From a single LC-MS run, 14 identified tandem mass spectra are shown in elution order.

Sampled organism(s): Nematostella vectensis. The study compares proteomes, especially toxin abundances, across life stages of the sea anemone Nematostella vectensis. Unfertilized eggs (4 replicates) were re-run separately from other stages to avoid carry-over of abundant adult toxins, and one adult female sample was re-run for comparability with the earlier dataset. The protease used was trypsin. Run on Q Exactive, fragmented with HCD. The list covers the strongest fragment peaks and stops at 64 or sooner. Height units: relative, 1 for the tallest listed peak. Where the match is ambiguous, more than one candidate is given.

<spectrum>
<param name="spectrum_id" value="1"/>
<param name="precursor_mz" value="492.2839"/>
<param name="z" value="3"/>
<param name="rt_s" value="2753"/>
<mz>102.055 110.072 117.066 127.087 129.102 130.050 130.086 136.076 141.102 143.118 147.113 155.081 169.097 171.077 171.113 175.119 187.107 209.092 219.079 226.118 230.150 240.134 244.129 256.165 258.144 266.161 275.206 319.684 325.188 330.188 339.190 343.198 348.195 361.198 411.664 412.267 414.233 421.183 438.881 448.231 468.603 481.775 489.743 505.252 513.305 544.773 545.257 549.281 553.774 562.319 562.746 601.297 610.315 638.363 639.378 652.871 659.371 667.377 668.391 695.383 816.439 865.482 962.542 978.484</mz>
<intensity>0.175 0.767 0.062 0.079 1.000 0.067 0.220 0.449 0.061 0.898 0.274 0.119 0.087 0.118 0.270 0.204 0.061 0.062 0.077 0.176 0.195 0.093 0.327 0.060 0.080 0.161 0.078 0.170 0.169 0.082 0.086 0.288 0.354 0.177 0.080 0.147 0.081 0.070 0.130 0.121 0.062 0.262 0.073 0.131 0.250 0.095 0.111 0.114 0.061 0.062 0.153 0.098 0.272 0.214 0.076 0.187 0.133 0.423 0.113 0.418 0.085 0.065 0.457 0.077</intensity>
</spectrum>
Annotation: 147.113: y1+ | 275.206: y2+ | 412.267: y3+ | 638.363: y5+ | 319.684: y5++ | 695.383: y6+ | 348.195: y6++ | 865.482: y8+ | 962.542: y9+ | 481.775: y9++ | 652.871: y12++ | 468.603: y13+++ | 171.113: b2+ | 414.233: b4+ | 513.305: b5+ | 667.377: b7+ | 129.102: y1-H2O+ | 130.086: y1-NH3+ | 339.190: y6-H2O++ | 325.188: b7-H2O++ | 143.118: a2+ | 258.144: a3+ | 127.087: internal-PG-CO | 155.081: internal-PG | 244.129: internal-DK | 266.161: internal-HK | 343.198: internal-VDK | 421.183: internal-GPEH | 102.055: imm(E) | 110.072: imm(H)
Likeliest peptide: AVDKVPGIGPEHKK (0.99)

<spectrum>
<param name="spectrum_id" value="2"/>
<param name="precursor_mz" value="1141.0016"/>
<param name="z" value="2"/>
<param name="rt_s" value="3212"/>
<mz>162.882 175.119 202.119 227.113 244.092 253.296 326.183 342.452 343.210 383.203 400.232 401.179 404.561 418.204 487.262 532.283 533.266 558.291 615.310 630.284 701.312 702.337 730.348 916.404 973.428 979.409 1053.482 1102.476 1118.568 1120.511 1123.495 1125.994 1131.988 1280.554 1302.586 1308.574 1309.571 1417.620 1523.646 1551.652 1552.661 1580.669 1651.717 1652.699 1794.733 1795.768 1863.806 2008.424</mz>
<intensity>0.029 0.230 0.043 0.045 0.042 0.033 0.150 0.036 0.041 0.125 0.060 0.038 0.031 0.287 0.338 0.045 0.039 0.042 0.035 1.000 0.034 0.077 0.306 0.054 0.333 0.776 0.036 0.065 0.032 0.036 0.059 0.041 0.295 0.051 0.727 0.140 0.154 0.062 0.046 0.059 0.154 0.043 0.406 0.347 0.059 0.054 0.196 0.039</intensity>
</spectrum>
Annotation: 175.119: y1+ | 343.210: y3+ | 400.232: y4+ | 487.262: y5+ | 730.348: y8+ | 916.404: y10+ | 973.428: y11+ | 1102.476: y12+ | 1302.586: y14+ | 1417.620: y15+ | 1580.669: y16+ | 1651.717: y17+ | 1863.806: y19+ | 418.204: b4+ | 630.284: b6+ | 701.312: b7+ | 979.409: b9+ | 1308.574: b12+ | 1551.652: b15+ | 1794.733: b18+ | 326.183: y3-NH3+ | 383.203: y4-NH3+ | 244.092: b3-H2O+ | 401.179: b4-NH3+ | 1131.988: precursor-H2O++ | 1309.571: b12+ M+1
Likeliest peptide: SSSRPDAYDSIEGGEGGESGPAR (0.99)

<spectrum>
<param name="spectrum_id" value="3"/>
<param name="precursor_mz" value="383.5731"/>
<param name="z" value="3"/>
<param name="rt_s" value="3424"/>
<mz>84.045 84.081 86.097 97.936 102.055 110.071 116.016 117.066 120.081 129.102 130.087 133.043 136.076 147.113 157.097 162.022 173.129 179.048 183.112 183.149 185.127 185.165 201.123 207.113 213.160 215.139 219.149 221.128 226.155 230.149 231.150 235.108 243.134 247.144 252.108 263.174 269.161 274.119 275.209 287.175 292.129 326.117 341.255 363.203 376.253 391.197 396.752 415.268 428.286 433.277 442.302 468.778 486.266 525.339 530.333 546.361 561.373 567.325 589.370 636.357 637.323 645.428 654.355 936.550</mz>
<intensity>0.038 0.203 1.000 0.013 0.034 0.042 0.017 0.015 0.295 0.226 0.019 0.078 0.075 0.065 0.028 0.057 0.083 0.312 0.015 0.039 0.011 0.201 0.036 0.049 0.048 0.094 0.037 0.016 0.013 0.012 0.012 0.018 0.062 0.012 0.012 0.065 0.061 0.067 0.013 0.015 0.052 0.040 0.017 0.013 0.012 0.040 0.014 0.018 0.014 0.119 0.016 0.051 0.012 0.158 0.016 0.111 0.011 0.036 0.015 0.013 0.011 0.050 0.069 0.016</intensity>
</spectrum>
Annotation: 147.113: y1+ | 275.209: y2+ | 376.253: y3+ | 433.277: y4+ | 546.361: y5+ | 645.428: y6+ | 396.752: y7++ | 936.550: y9+ | 468.778: y9++ | 213.160: b2+ | 129.102: y1-H2O+ | 130.087: y1-NH3+ | 415.268: y4-H2O+ | 486.266: b5-H2O+ | 185.165: a2+ | 157.097: internal-VG | 207.113: internal-SF-CO | 219.149: internal-FV-CO | 230.149: internal-TK | 235.108: internal-SF | 247.144: internal-FV | 274.119: internal-GSF-H2O | 292.129: internal-GSF | 391.197: internal-VGSF | 84.081: imm(K-NH3) | 86.097: imm(L/I) | 120.081: imm(F)
Likeliest peptide: IVGSFVIGTKK (0.99)

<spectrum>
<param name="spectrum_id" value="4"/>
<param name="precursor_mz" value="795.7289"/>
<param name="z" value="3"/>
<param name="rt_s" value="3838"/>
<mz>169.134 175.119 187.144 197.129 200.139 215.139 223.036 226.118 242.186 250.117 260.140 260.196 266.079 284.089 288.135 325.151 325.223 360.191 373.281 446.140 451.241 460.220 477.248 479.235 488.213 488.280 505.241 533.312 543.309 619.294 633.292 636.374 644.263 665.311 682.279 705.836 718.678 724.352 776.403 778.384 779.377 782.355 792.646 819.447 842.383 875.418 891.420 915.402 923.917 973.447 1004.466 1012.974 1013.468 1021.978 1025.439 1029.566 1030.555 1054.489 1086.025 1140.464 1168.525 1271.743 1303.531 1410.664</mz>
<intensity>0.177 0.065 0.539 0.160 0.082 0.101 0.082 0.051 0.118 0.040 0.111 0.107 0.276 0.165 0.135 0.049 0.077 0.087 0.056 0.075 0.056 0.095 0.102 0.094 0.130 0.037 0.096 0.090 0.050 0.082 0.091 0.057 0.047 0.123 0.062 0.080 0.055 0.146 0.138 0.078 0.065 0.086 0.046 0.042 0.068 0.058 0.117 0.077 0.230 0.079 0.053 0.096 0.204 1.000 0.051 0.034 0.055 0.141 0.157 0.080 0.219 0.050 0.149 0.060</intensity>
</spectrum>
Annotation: 260.196: y2+ | 373.281: y3+ | 187.144: y3++ | 533.312: y4+ | 776.403: y6+ | 891.420: y7+ | 1054.489: y8+ | 1168.525: y9+ | 1410.664: y11+ | 705.836: y11++ | 842.383: y14++ | 923.917: y15++ | 973.447: y16++ | 1021.978: y17++ | 1086.025: y18++ | 724.352: y18+++ | 215.139: b2+ | 242.186: y2-H2O+ | 915.402: y15-NH3++ | 1012.974: y17-H2O++ | 1013.468: y17-NH3++ | 197.129: b2-H2O+ | 325.223: b3-H2O+ | 360.191: internal-PVY | 633.292: internal-PVYGTD
Likeliest peptide: TLKPVYGTDNKNYDNEC[+57.0215]LLK (0.99)

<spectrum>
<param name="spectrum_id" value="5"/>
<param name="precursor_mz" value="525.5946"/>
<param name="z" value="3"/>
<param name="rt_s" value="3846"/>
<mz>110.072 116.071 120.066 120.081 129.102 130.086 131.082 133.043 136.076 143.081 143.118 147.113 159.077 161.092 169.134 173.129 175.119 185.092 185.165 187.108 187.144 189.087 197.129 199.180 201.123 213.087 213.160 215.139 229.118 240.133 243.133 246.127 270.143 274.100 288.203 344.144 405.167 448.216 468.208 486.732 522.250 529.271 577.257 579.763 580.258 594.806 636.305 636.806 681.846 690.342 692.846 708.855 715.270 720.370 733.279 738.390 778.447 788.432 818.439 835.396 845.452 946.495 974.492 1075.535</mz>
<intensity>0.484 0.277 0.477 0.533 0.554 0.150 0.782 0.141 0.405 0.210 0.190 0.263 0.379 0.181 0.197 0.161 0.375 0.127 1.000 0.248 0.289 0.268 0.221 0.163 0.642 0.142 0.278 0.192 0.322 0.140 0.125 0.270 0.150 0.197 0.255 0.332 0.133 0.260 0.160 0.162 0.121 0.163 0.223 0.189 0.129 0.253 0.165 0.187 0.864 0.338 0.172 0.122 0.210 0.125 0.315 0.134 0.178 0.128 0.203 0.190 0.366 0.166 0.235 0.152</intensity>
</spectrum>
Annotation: 147.113: y1+ | 788.432: y7+ | 845.452: y8+ | 974.492: y9+ | 708.855: y13++ | 159.077: b2+ | 274.100: b3+ | 129.102: y1-H2O+ | 130.086: y1-NH3+ | 131.082: a2+ | 120.081: imm(F)
Likeliest peptide: SADIDVEGPDFKGPK (0.99)

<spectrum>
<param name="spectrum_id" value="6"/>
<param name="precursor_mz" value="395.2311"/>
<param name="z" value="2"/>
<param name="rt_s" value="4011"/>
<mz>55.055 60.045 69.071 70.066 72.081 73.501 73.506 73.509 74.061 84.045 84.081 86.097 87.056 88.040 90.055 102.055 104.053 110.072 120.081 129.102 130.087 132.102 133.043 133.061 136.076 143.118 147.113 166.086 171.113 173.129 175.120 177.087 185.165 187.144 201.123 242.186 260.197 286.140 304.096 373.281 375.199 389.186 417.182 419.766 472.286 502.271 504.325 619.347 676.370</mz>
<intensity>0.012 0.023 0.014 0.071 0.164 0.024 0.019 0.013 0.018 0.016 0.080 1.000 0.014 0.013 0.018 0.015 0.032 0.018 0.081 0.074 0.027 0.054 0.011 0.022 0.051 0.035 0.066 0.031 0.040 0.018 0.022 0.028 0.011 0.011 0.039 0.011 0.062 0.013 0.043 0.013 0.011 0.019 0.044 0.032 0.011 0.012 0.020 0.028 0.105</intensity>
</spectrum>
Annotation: 147.113: y1+ | 260.197: y2+ | 373.281: y3+ | 504.325: y4+ | 619.347: y5+ | 676.370: y6+ | 171.113: b2+ | 286.140: b3+ | 417.182: b4+ | 129.102: y1-H2O+ | 130.087: y1-NH3+ | 242.186: y2-H2O+ | 143.118: a2+ | 389.186: a4+ | 304.096: internal-GDM | 84.081: imm(K-NH3) | 86.097: imm(L/I) | 88.040: imm(D) | 104.053: imm(M)
Likeliest peptide: LGDMILK (0.99)

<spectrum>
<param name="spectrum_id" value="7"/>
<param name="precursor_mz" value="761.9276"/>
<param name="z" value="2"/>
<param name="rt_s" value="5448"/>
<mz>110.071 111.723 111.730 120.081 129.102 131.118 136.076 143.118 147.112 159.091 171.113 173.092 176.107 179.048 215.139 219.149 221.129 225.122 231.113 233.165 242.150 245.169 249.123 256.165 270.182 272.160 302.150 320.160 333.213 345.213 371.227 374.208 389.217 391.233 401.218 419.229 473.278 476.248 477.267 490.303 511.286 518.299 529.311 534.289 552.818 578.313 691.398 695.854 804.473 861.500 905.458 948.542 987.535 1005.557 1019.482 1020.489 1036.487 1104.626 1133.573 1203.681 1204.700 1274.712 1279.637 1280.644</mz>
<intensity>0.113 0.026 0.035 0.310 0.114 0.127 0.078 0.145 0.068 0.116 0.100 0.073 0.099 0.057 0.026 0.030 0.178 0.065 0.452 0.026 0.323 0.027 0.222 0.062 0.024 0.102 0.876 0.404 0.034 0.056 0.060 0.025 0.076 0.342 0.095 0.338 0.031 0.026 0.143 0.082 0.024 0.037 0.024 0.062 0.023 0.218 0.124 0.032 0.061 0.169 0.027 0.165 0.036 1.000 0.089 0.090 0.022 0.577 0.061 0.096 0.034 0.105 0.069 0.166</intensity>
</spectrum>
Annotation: 147.112: y1+ | 333.213: y3+ | 477.267: y5+ | 578.313: y6+ | 691.398: y7+ | 861.500: y9+ | 948.542: y10+ | 1005.557: y11+ | 1104.626: y12+ | 552.818: y12++ | 249.123: b2+ | 320.160: b3+ | 419.229: b4+ | 518.299: b5+ | 129.102: y1-H2O+ | 231.113: b2-H2O+ | 302.150: b3-H2O+ | 401.218: b4-H2O+ | 221.129: a2+ | 391.233: a4+ | 490.303: a5+ | 143.118: internal-AV-CO | 171.113: internal-AV | 173.092: internal-TA | 215.139: internal-LT | 256.165: internal-VVG | 270.182: internal-AVV | 272.160: internal-TAV | 371.227: internal-TAVV | 120.081: imm(F)
Likeliest peptide: FTAVVGSGLLTGSSVK (0.99)

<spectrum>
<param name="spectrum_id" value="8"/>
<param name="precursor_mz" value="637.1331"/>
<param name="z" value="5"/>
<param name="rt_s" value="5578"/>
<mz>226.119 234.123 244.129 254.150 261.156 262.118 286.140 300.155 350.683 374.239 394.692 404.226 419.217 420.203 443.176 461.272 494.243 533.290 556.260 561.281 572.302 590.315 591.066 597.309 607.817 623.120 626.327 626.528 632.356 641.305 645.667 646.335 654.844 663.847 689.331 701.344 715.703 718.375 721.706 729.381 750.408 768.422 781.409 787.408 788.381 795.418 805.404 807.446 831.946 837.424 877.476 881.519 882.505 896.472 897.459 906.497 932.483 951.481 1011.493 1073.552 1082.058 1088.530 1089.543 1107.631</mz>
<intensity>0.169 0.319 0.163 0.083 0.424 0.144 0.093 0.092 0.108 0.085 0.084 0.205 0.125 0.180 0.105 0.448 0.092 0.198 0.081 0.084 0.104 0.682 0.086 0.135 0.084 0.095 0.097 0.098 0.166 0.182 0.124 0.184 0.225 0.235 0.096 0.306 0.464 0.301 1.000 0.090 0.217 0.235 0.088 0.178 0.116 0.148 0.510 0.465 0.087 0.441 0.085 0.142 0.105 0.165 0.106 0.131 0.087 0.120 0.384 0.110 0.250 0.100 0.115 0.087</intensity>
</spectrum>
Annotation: 261.156: y2+ | 374.239: y3+ | 461.272: y4+ | 590.315: y5+ | 718.375: y6+ | 805.404: y7+ | 300.155: b3+ | 663.847: b12++ | 645.667: b17+++ | 1082.058: b19++ | 721.706: b19+++ | 244.129: y2-NH3+ | 572.302: y5-H2O+ | 701.344: y6-NH3+ | 350.683: y6-H2O++ | 788.381: y7-NH3+ | 394.692: y7-NH3++ | 896.472: b8-NH3+ | 654.844: b12-H2O++ | 1073.552: b19-NH3++ | 286.140: internal-AVD
Likeliest peptide: EAVDKLKEEGLNPVFHQLDITSQESINK (0.90)

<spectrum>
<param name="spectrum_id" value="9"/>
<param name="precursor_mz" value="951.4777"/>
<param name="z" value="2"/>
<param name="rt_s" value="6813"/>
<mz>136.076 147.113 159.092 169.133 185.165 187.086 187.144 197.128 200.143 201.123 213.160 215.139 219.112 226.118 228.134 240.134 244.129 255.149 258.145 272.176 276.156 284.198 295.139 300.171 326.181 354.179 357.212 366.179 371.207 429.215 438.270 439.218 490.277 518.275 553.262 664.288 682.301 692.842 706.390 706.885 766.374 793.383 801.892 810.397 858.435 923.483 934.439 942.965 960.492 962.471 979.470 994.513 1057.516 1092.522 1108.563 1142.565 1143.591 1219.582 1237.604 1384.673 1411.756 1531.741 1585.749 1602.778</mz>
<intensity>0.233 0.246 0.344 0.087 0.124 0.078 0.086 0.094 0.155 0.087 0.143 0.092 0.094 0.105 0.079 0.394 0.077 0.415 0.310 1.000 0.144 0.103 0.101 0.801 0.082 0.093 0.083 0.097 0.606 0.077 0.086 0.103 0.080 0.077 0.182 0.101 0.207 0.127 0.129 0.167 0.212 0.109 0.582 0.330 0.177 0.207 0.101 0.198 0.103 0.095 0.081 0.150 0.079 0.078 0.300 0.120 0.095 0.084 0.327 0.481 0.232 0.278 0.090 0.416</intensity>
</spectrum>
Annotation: 147.113: y1+ | 276.156: y2+ | 439.218: y3+ | 553.262: y4+ | 682.301: y5+ | 810.397: y6+ | 923.483: y7+ | 994.513: y8+ | 1108.563: y9+ | 1237.604: y10+ | 1384.673: y11+ | 692.842: y11++ | 1531.741: y12+ | 766.374: y12++ | 1602.778: y13+ | 801.892: y13++ | 858.435: y14++ | 300.171: b2+ | 371.207: b3+ | 518.275: b4+ | 979.470: b8+ | 258.145: y2-H2O+ | 664.288: y5-H2O+ | 1585.749: y13-NH3+ | 272.176: a2+ | 490.277: a4+ | 942.965: precursor-NH3++ | 219.112: internal-AF | 366.179: internal-AFF | 136.076: imm(Y) | 159.092: imm(W)
Likeliest peptide: WLAFFENALKENYEK (0.99)

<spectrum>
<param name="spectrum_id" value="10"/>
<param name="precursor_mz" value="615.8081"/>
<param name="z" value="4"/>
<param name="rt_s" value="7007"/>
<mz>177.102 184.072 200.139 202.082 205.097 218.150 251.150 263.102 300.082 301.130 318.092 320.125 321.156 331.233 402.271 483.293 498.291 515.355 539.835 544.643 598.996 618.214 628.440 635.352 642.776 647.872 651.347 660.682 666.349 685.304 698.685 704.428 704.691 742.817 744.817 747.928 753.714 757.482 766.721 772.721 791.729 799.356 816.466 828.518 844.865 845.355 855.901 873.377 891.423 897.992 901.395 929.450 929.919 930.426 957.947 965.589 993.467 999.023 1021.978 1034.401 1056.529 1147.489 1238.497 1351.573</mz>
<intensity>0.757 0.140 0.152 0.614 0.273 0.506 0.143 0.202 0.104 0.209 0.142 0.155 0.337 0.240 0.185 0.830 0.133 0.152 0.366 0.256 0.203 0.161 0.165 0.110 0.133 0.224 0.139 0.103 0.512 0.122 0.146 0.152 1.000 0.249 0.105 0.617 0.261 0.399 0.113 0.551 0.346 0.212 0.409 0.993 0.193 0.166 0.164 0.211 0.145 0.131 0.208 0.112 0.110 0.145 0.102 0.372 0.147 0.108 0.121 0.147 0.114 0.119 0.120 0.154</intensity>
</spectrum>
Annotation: 218.150: y2+ | 331.233: y3+ | 402.271: y4+ | 515.355: y5+ | 628.440: y6+ | 757.482: y7+ | 828.518: y8+ | 483.293: y9++ | 539.835: y10++ | 647.872: y12++ | 747.928: y14++ | 816.466: y15++ | 544.643: y15+++ | 897.992: y16++ | 598.996: y16+++ | 999.023: y18++ | 666.349: y18+++ | 1056.529: y19++ | 704.691: y19+++ | 753.714: y20+++ | 772.721: y21+++ | 791.729: y22+++ | 202.082: b3+ | 200.139: y2-H2O+ | 184.072: b3-H2O+ | 177.102: internal-GF-CO | 205.097: internal-GF | 251.150: internal-IH | 263.102: internal-FD | 300.082: internal-DSD-H2O | 301.130: internal-YH | 318.092: internal-DSD | 320.125: internal-GFD
Likeliest peptide: SGGFDSDYHSLSEIHAEILALAK (0.99)

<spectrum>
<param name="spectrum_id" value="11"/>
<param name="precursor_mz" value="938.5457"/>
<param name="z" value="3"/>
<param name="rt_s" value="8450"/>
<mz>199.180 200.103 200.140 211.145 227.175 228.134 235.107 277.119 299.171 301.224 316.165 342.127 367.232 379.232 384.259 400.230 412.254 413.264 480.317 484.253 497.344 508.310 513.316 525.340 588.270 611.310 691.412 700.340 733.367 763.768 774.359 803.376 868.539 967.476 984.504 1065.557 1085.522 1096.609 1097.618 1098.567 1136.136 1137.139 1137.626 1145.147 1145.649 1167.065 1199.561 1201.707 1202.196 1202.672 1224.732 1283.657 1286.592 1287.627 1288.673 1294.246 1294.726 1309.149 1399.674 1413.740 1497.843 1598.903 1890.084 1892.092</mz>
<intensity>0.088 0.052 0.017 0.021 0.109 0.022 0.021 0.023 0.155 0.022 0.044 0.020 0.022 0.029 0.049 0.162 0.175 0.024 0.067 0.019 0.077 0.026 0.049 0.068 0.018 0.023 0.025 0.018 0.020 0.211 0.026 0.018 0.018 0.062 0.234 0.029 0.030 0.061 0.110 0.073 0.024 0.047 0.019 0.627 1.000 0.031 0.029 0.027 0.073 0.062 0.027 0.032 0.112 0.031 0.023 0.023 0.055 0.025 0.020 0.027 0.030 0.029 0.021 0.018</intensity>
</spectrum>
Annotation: 400.230: y4+ | 513.316: y5+ | 868.539: y8+ | 1224.732: y12+ | 1497.843: y15+ | 1598.903: y16+ | 1096.609: y22++ | 1145.147: y23++ | 1201.707: y24++ | 1294.246: y26++ | 227.175: b2+ | 412.254: b4+ | 525.340: b5+ | 1136.136: y23-H2O++ | 508.310: b5-NH3+ | 199.180: a2+ | 384.259: a4+ | 497.344: a5+ | 299.171: internal-LGQ | 379.232: internal-LPPA | 1145.649: y23++ M+1
Likeliest peptide: LLGQLPPAIQALTGTDLSGVLNKIPGAR (0.90)

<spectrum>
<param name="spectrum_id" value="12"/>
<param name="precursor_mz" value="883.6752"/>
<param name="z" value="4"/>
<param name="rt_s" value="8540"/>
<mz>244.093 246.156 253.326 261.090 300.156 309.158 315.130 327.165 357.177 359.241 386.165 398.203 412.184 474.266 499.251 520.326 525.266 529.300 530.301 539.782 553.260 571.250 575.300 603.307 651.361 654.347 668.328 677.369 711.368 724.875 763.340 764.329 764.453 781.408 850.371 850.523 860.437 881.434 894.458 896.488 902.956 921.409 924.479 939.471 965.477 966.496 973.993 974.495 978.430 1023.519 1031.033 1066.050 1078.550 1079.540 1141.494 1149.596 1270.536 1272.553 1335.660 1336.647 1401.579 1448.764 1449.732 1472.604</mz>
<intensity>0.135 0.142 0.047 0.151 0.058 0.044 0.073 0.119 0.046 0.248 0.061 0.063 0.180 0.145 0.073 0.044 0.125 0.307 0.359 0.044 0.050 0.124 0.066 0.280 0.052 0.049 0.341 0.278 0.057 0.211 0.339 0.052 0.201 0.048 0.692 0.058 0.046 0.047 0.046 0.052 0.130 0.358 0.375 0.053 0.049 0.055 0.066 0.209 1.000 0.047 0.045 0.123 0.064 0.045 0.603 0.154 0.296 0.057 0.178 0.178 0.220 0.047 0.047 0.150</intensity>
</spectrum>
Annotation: 246.156: y2+ | 359.241: y3+ | 474.266: y4+ | 603.307: y5+ | 763.340: y6+ | 850.371: y7+ | 921.409: y8+ | 978.430: y9+ | 1141.494: y10+ | 571.250: y10++ | 1270.536: y11+ | 1401.579: y12+ | 1472.604: y13+ | 520.326: b5+ | 651.361: b6+ | 764.453: b7+ | 924.479: b8+ | 1078.550: b10+ | 539.782: b10++ | 1149.596: b11+ | 575.300: b11++ | 1335.660: b13+ | 668.328: b13++ | 724.875: b14++ | 781.408: b15++ | 902.956: b17++ | 973.993: b19++ | 1066.050: b21++ | 894.458: b17-NH3++ | 965.477: b19-NH3++ | 896.488: a8+ | 244.093: internal-NE | 261.090: internal-ME | 300.156: internal-GEL | 315.130: internal-NEA | 357.177: internal-INE | 386.165: internal-NEAA | 412.184: internal-PGAGE | 525.266: internal-PGAGEL
Likeliest peptide: LLGVHMIC[+57.0215]PGAGELINEAALAMEYGASC[+57.0215]EDIAR (0.99)

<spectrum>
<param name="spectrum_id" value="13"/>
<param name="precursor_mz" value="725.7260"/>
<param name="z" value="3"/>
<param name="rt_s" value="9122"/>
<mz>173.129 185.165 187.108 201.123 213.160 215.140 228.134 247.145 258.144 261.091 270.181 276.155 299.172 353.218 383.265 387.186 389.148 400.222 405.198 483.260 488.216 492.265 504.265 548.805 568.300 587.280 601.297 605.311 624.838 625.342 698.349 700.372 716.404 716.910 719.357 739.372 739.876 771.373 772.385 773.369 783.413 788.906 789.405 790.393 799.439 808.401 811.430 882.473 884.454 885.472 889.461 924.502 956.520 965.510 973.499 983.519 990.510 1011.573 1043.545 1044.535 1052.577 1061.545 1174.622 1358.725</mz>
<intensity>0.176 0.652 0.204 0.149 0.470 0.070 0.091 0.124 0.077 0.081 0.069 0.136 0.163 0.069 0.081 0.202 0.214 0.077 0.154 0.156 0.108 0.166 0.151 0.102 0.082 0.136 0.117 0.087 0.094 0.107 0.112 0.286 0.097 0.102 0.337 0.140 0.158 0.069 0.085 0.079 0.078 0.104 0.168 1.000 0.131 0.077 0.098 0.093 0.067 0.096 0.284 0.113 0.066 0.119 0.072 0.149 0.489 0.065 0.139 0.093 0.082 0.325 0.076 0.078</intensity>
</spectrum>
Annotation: 276.155: y2+ | 405.198: y3+ | 504.265: y4+ | 605.311: y5+ | 719.357: y6+ | 790.393: y7+ | 889.461: y8+ | 990.510: y9+ | 1061.545: y10+ | 1174.622: y11+ | 213.160: b2+ | 601.297: b5+ | 700.372: b6+ | 799.439: b7+ | 258.144: y2-H2O+ | 387.186: y3-H2O+ | 772.385: y7-H2O+ | 773.369: y7-NH3+ | 1043.545: y10-H2O+ | 1358.725: y13-H2O+ | 882.473: b8-H2O+ | 983.519: b9-H2O+ | 185.165: a2+ | 173.129: internal-VT-CO | 201.123: internal-VT | 215.140: internal-TL | 228.134: internal-QV | 261.091: internal-ME | 389.148: internal-MEQ | 488.216: internal-VMEQ
Likeliest peptide: LVMEQVVTTLATVANTVEEK (0.99)

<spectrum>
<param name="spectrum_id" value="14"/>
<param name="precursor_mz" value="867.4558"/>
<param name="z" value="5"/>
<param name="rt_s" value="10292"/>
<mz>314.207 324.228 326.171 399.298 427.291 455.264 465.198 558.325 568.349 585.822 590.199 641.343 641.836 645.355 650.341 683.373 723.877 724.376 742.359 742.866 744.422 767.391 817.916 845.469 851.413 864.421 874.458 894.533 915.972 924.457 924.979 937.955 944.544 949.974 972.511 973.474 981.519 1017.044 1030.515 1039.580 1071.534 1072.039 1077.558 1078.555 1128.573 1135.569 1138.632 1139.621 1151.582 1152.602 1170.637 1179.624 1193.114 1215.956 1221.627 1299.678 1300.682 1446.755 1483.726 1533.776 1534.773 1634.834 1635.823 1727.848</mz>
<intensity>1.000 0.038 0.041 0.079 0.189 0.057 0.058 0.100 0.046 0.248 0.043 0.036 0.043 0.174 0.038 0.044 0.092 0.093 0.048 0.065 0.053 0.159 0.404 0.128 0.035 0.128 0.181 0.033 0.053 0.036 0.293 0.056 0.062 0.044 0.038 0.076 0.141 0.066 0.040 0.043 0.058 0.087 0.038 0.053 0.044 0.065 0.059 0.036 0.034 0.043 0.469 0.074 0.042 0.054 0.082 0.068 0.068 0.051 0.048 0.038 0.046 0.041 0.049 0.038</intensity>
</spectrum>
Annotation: 558.325: y5+ | 645.355: y6+ | 744.422: y7+ | 845.469: y8+ | 944.544: y9+ | 1170.637: y11+ | 585.822: y11++ | 1299.678: y12+ | 650.341: y12++ | 1446.755: y13+ | 723.877: y13++ | 1533.776: y14+ | 767.391: y14++ | 1634.834: y15+ | 817.916: y15++ | 874.458: y16++ | 924.979: y17++ | 981.519: y18++ | 1017.044: y19++ | 1151.582: y31+++ | 1221.627: y33+++ | 314.207: b3+ | 427.291: b4+ | 1077.558: b19++ | 641.343: y12-H2O++ | 641.836: y12-NH3++ | 915.972: y17-H2O++ | 972.511: y18-H2O++ | 399.298: a4+ | 324.228: internal-LIP | 326.171: internal-PEV | 455.264: internal-IPFP | 465.198: internal-TSFE | 568.349: internal-PFPII | 683.373: internal-PFPIID | 724.376: y13++ M+1 | 1300.682: y12+ M+1 | 1534.773: y14+ M+1 | 1635.823: y15+ M+1
Likeliest peptide: SILIPFPIIDDKLVEDTEDFALTLTSFEPEVTVSPDKAK (0.99)